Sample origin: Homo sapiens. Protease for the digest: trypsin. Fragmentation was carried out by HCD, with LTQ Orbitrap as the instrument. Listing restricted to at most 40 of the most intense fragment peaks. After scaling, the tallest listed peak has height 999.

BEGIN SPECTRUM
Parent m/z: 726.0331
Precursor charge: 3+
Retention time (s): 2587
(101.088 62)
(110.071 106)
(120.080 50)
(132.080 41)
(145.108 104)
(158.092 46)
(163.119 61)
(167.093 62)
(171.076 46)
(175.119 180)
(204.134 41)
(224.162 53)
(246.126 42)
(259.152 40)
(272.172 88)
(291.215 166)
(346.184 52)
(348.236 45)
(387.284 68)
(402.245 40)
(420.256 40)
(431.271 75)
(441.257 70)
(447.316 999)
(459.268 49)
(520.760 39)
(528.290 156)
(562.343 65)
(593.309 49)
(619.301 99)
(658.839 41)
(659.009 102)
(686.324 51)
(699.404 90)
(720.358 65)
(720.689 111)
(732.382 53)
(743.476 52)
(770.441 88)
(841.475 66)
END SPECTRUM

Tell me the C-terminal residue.
Arginine (R)

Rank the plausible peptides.
[iTRAQ4plex]-NSLC[Carbamidomethyl]IENSC[Carbamidomethyl]IAAHDK[iTRAQ4plex]R
Confidence: high, 99%
Other candidates: none

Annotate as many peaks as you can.
  175.119 y_1
  447.316 y_2
  224.162 y_2++
  562.343 y_3
  699.404 y_4
  770.441 y_5
  841.475 y_6
  259.152 b_1
  346.184 b_2
  459.268 b_3
  619.301 b_4
  732.382 b_5
  158.092 y_1-NH3
  441.257 b_3-H2O
  431.271 a_3
  720.358 precursor-NH3+++
  110.071 immonium H
  145.108 intact tag
  720.689 precursor-NH3+++ iso1

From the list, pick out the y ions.
y1, y2, y3, y4, y5 and y6.